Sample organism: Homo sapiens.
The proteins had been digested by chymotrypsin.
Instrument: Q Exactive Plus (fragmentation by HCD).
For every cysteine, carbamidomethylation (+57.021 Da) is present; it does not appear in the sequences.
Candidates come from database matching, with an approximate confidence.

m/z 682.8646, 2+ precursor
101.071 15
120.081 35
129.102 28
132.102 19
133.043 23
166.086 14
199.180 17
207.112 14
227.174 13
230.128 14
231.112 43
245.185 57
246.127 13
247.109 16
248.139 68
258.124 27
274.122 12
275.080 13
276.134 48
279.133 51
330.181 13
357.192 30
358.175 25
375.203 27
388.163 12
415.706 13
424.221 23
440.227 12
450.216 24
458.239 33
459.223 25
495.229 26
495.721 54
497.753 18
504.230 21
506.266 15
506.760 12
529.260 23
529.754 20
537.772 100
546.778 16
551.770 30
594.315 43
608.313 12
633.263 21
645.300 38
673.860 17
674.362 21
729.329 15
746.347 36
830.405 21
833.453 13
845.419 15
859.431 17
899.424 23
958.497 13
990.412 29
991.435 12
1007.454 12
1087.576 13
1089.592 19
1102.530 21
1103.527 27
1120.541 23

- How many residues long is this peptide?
  Residue count: 11.

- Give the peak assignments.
  y1 +L at 132.102; y2 +I at 245.185; y9 at 1089.592; b2 +QF at 276.134; b3 +V at 375.203; b7^2+ at 424.221; b8 +C at 1007.454; b8^2+ at 504.230; b9 +L at 1120.541; y2-H2O at 227.174; b2-H2O at 258.124; b3-H2O at 357.192; b3-NH3 at 358.175; b4-H2O at 458.239; b4-NH3 at 459.223; b7-NH3 at 830.405; b7-NH3^2+ at 415.706; b8-H2O^2+ at 495.229; b8-NH3^2+ at 495.721; b9-H2O at 1102.530; b9-NH3 at 1103.527; b9-H2O^2+ at 551.770; b10-H2O^2+ at 608.313; a1 at 101.071; a2 at 248.139; p-H2O^2+ at 673.860; internal-CL-CO at 246.127; internal-CL at 274.122; internal-NC at 275.080; internal-NCL at 388.163; immonium F at 120.081; immonium C(cam) at 133.043; p-H2O^2+ iso1 at 674.362

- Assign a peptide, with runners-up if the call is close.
  1) QFVTKENCLIL (high)

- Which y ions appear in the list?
  y1, y2 and y9.

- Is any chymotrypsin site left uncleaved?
  Uncut after F2 and L9; total 2.

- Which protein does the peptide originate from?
  Dynamin-1 (DNM1, Q05193), residues 162 to 172.